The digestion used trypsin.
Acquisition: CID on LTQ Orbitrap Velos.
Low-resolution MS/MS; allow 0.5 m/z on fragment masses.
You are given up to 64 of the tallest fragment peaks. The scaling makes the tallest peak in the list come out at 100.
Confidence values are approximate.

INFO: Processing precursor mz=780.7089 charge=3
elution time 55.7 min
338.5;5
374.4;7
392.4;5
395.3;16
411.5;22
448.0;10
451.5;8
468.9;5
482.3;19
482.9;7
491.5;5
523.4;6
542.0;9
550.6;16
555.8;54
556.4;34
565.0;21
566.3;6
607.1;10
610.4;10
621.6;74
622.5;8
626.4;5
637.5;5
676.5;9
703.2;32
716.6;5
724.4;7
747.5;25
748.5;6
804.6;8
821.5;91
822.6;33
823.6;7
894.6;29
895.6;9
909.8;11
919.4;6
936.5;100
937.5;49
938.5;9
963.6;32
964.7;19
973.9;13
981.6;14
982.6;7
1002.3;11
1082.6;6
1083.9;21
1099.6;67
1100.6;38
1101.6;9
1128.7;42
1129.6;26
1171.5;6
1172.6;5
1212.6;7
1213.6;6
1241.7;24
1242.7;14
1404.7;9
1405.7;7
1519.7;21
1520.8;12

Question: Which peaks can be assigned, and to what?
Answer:
  395.3 y3
  523.4 y4
  610.4 y5
  724.4 y6
  821.5 y7
  411.5 y7^2
  936.5 y8
  468.9 y8^2
  1099.6 y9
  550.6 y9^2
  1212.6 y10
  607.1 y10^2
  676.5 b3
  747.5 b4
  894.6 b5
  448.0 b5^2
  981.6 b6
  1128.7 b7
  565.0 b7^2
  1241.7 b8
  621.6 b8^2
  1404.7 b9
  703.2 b9^2
  1519.7 b10
  909.8 b13^2
  973.9 b14^2
  1002.3 b15^2
  1083.9 b16^2
  919.4 y8-NH3
  1082.6 y9-NH3
  963.6 b6-H2O
  748.5 b4+i
  822.6 y7+i
  895.6 b5+i
  937.5 y8+i
  964.7 b6-H2O+i
  982.6 b6+i
  1100.6 y9+i
  1129.6 b7+i
  1213.6 y10+i
  1242.7 b8+i
  1405.7 b9+i
  1520.8 b10+i

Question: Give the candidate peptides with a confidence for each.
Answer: [iTRAQ8plex]-ENQAFSFLYDPNSQGYR
P(correct): 99%

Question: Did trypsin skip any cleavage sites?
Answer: No missed sites.

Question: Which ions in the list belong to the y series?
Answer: y3, y4, y5, y6, y7, y8, y9 and y10.

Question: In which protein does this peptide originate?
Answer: SURP and G-patch domain-containing protein 1 (Sugp1, Q68FU8, Rattus norvegicus), residues 288 to 304.